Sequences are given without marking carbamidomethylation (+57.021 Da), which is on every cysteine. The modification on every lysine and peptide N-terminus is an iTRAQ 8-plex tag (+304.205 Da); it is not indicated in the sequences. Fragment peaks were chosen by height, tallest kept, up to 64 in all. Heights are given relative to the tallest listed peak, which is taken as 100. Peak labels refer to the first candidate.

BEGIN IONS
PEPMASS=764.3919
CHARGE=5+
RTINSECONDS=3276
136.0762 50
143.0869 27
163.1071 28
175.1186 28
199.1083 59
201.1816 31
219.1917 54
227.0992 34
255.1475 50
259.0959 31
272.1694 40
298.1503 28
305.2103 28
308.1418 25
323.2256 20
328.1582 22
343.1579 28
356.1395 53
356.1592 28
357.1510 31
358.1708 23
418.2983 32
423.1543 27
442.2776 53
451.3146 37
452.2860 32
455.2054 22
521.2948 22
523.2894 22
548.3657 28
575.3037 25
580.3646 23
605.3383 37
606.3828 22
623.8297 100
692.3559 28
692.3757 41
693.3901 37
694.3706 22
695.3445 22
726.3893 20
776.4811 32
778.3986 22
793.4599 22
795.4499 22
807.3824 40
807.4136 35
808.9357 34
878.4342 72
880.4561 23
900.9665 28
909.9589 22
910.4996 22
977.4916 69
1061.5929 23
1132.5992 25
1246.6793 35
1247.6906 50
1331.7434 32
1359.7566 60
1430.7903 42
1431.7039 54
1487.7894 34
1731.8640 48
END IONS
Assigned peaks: 175.12 (y(1) +R), 272.17 (y(2) +P), 442.28 (y(4) +GL), 605.34 (y(5) +Y), 692.38 (y(6) +S), 807.41 (y(7) +N[+0.9840]), 878.43 (y(8) +A), 977.49 (y(9) +V), 1431.70 (y(13)), 521.29 (b(2) +TD), 1061.59 (b(7)), 1246.68 (b(9) +AN), 623.83 (b(9)++), 1359.76 (b(10) +L), 1430.79 (b(11) +A), 1487.79 (b(12) +G), 808.94 (b(13)++ +E), 1731.86 (b(14) +N[+0.9840]), 909.96 (b(15)++ +S), 255.15 (y(2)-NH3), 900.97 (b(15)-H2O++), 343.16 (IDN internal), 136.08 (Y immonium), 305.21 (intact tag), 1247.69 (b(9) 13C)
Candidate sequences:
#1 TDSRPSIANLAGEN[+0.9840]SIIDNLPEEVVAN[+0.9840]SYGLPR: strong
#2 TDSRPSIANLAGENSIIDNLPEEVVAN[+0.9840]SYGLPR as its M+1 isotope: very weak
The 1 Da shift has two readings: isotope or deamidation.
Modified residues: deamidation on N14 and deamidation on N27 | Calculated monoisotopic mass: 3816.9324 Da | Precursor mass error: -2.4 ppm | Explained intensity: 49% | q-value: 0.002 | Observed mass: 3816.923 Da | Residues whose order the peaks leave open: T1-D2, S3-I7, A8-N9, I16-L20, P21-V24, G30-L31

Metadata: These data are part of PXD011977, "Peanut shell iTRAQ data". The sample material stems from Arachis hypogaea. Sample details: run type: fraction series; material: shell; extract: high-pH reversed-phase peptide fraction; itraq channels: mixed treatment conditions. The proteins were cleaved with trypsin. The mass spectrometer used for acquisition was TripleTOF 5600.